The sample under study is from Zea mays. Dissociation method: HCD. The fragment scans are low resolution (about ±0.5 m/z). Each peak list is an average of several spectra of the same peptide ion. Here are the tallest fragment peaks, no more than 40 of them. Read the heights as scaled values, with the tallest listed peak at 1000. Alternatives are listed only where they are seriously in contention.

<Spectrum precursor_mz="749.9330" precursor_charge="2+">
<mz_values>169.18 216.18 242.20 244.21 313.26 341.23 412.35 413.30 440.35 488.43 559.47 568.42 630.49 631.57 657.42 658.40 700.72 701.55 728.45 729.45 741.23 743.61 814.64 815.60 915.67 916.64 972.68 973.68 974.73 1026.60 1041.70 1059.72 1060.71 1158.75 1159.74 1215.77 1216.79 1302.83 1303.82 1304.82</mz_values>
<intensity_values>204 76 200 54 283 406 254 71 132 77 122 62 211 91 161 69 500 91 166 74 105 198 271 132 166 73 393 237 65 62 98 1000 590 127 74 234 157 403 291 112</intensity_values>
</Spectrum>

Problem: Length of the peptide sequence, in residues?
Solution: Residues: 16.

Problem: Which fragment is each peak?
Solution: 169.18 a2+, 313.26 a4+, 341.23 b4+, 412.35 a5+, 440.35 b5+, 488.43 y4+, 559.47 y5+, 630.49 y6+, 631.57 y6+ 13C, 657.42 a8+, 700.72 y15++, 728.45 a9+, 741.23 prec-H2O++, 743.61 y7+, 814.64 y8+, 815.60 y8+ 13C, 915.67 y9+, 916.64 y9+ 13C, 972.68 y10+, 973.68 y10+ 13C, 1041.70 y11-H2O+, 1059.72 y11+, 1060.71 y11+ 13C, 1158.75 y12+, 1159.74 y12+ 13C, 1215.77 y13+, 1216.79 y13+ 13C, 1302.83 y14+, 1303.82 y14+ 13C

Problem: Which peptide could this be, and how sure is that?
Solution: VPSGVSGTALAASLLR
Confidence: high, 99%

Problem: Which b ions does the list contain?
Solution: b4 and b5.

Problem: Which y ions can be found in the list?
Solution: y4, y5, y6, y7, y8, y9, y10, y11, y12, y13, y14 and y15.

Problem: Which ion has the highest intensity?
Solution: The peak at m/z 1059.72 comes from y11+, that is, the last 11 residues (SGTALAASLLR), charge 1+.

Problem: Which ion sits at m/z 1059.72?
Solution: m/z 1059.72: y11+, the last 11 residues (SGTALAASLLR), charge 1+.